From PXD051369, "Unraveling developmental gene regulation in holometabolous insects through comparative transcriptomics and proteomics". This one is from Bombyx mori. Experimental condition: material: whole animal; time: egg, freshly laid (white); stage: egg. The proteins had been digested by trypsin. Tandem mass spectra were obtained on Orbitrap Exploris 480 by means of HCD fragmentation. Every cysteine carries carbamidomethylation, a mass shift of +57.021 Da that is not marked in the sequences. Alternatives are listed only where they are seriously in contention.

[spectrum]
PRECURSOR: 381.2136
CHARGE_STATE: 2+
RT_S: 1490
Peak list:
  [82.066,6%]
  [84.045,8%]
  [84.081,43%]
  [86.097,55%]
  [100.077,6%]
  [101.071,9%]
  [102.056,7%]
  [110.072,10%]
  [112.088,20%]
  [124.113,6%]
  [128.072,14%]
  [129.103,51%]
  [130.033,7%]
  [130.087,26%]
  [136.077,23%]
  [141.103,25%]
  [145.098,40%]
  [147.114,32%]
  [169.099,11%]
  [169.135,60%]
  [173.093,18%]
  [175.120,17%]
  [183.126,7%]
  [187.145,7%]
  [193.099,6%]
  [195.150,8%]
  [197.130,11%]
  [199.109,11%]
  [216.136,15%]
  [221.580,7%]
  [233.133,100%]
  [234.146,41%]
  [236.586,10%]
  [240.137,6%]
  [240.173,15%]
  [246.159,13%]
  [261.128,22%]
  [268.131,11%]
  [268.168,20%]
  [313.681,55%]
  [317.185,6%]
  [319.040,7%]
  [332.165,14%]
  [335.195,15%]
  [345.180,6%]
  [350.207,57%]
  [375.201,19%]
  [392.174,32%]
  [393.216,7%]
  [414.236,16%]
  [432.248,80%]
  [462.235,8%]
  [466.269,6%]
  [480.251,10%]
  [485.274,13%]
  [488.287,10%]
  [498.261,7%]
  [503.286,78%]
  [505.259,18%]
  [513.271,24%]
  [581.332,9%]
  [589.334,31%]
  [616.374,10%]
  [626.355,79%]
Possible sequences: {"TATIEAR": 0.90}
Modified residues: none | Matched intensity: 17% | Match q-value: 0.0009
Fragment matches: 175.120 = y1, 246.159 = y2, 375.201 = y3, 488.287 = y4, 589.334 = y5, 173.093 = b2, 498.261 = b5-H2O, 145.098 = a2, 84.045 = imm. E-H2O, 86.097 = imm. L/I, 102.056 = imm. E, 112.088 = imm. R-NH3
Another precursor seems to contribute: M[Oxidation]IAPTSK (2+, m/z 382.21): 147.114 = y1, 234.146 = y2, 261.128 = b2, 332.165 = b3, 335.195 = y3, 432.248 = y4, 503.286 = y5, 616.374 = y6